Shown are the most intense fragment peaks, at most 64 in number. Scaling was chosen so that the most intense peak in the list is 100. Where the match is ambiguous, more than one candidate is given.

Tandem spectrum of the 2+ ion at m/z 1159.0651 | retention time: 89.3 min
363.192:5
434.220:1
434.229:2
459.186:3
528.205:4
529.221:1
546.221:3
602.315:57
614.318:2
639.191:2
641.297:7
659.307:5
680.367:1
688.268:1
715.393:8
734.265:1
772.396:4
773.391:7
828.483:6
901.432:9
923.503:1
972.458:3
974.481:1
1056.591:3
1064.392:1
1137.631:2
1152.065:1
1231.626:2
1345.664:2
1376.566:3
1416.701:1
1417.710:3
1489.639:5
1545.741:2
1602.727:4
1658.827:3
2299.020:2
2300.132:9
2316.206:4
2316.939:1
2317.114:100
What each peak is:
639.19,b6
734.27,b7-H2O
1064.39,b11-H2O
Likeliest peptide: SM(+15.99)DSSDLSDGAVTLQEYLELK (tentative, 60%)
Measured neutral mass: 2316.116 Da

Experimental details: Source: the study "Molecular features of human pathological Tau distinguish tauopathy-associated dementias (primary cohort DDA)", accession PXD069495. The sample was taken from Homo sapiens. Sample conditions: material: cerebral cortex; clinical group: chronic traumatic encephalopathy; extract: sarkosyl-insoluble fraction. Digestion: trypsin. MS/MS acquired on timsTOF Pro.